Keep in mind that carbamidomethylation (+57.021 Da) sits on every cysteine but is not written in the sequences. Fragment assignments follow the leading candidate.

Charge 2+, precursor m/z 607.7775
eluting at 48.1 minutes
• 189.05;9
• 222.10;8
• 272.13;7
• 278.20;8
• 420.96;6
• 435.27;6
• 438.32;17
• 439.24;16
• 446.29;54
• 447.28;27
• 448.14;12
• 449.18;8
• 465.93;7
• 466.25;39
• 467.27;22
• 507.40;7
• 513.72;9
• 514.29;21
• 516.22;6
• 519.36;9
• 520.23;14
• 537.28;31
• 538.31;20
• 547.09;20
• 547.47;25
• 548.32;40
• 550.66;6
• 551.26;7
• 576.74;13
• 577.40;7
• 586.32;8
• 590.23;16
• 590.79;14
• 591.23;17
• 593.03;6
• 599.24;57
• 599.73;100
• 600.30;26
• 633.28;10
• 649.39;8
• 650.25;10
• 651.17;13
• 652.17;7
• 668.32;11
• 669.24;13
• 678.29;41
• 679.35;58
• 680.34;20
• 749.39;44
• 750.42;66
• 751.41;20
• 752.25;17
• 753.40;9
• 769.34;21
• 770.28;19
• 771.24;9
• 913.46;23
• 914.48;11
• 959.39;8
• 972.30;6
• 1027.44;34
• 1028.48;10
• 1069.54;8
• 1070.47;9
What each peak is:
ion	m/z
y(2)	278.20
y(4)	446.29
y(5)	547.47
y(6)	678.29
y(7)	749.39
y(9)++	513.72
b(2)	189.05
b(4)	466.25
b(5)	537.28
b(6)	668.32
b(7)	769.34
b(5)-NH3	520.23
b(6)-H2O	650.25
a(4)	438.32
p-H2O++	599.24
p-NH3++	599.73
Best match: STNYAMTPAMK
Match confidence: near certain, 99%
Mods: none
Chemical formula: C51H83N13O17S2
Calculated monoisotopic mass: 1213.5471 Da
Share of listed intensity explained: 40%
Bonds covered: 6 of 10
Protein match: Uncharacterized protein (AB1Y20_023197, A0AB34JER7)
Residues: 1147-1157
Residues the ladder does not order: S1-T2, N3-Y4, P8-A9, M10-K11

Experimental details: In terms of species, the sample is from Prymnesium parvum. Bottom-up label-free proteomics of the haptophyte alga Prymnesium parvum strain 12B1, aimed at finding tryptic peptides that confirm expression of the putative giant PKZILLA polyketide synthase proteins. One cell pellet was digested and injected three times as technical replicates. Sample conditions: strain: 12B1; material: lyophilized cell pellet; extract: tryptic peptides (urea/SDS lysate). The proteins were cleaved with trypsin. The mass spectrometer used was Orbitrap Fusion, with CID as the fragmentation method. Fragment m/z values are accurate only to about 0.5.